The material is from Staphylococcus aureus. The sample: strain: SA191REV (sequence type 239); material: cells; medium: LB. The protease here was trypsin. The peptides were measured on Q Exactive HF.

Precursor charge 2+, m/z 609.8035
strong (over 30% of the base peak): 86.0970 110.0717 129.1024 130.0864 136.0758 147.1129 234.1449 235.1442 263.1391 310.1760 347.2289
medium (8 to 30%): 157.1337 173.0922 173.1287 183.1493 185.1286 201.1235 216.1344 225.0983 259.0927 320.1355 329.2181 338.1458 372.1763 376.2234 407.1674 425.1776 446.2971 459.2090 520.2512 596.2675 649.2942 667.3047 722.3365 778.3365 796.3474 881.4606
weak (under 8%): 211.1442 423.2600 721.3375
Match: EAHSLEELYK, 99%
PTMs: none
Bonds covered: 6 of 9
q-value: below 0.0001
Peak identities: 86.0970 imm(L/I); 110.0717 imm(H); 129.1024 y1-H2O; 130.0864 y1-NH3; 136.0758 imm(Y); 147.1129 y1; 173.0922 a2; 173.1287 int. SL-CO; 201.1235 int. SL; 225.0983 int. HS; 259.0927 int. EE; 310.1760 y2; 320.1355 b3-H2O; 338.1458 b3; 372.1763 int. LEE; 407.1674 b4-H2O; 423.2600 y3; 425.1776 b4; 459.2090 int. SLEE; 520.2512 b5-H2O; 649.2942 b6-H2O; 667.3047 b6; 778.3365 b7-H2O; 796.3474 b7; 881.4606 y7